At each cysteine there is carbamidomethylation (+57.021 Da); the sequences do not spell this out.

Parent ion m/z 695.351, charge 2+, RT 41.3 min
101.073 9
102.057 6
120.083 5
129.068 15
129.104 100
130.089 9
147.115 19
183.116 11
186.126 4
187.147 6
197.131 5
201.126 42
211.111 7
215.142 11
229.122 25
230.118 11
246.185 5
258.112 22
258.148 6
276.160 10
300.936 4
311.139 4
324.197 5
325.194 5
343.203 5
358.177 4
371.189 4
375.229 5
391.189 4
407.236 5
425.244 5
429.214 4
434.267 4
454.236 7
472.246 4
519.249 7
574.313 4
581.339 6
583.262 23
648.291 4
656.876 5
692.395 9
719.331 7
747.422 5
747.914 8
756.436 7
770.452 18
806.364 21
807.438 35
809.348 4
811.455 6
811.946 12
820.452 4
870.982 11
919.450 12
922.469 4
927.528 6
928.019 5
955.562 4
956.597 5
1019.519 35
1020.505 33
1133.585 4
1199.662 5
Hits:
1) [Gln->pyro-Glu]-QMKPDPEFSTVK, probability 0.99
Formula: C62H96N14O20S
Calculated mass: 1388.6646 Da
Intensity explained: 37%
Bonds covered: 8 of 11
Observed mass: 1388.687 Da
Residues whose order the peaks leave open: Q1-M2, P6-E7, S9-T10
Peak labels: {"101.07": "imm. Q", "102.06": "imm. E", "120.08": "imm. F", "129.10": "y1-H2O", "130.09": "y1-NH3", "147.12": "y1", "246.19": "y2", "434.27": "y4", "574.31": "y10++", "581.34": "y5", "583.26": "b5", "807.44": "y7", "922.47": "y8", "1019.52": "y9"}
Probably mixed in: GAEITISAEGADEK [z=2] - b2 129.07, b3 258.11, y2 276.16, y3 391.19, b5 472.25, y5 519.25, y6 648.29, y7 719.33, y8 806.36, y9 919.45, y10 1020.51, y11 1133.59

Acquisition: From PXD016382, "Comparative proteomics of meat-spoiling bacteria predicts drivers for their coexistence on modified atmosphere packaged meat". Experimental condition: material: bacterial cells; medium: meat simulation medium; time: exponential growth phase. The sample was digested using trypsin. Recorded with HCD fragmentation (instrument: Q Exactive HF-X).